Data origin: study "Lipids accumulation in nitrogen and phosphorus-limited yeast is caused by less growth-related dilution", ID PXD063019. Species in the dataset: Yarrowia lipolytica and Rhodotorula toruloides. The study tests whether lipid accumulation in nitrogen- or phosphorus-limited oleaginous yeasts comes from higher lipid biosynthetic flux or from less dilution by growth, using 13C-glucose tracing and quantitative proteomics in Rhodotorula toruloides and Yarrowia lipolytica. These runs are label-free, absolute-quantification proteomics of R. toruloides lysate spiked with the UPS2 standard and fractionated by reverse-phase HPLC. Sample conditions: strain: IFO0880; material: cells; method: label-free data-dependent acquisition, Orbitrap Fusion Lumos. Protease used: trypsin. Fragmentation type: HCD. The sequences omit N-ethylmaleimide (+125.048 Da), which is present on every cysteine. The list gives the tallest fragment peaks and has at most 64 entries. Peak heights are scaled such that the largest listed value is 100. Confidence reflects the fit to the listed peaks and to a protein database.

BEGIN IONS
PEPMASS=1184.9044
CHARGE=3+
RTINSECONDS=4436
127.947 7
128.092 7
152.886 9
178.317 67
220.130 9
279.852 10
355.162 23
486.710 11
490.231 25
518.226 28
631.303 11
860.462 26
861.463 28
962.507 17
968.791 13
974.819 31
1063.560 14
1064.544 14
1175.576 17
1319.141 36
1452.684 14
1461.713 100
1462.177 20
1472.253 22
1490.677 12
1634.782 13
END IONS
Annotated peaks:
y24++ 1319.141
y27++ 1461.713
b4 355.162
b5 518.226
b6 631.303
b16 1634.782
y27-H2O++ 1452.684
a5 490.231
Candidate peptides:
- [-17.0265]-QSVGYLPTSPSTAQSFAGQGPYPHLYTPHPMPR: weak, 60%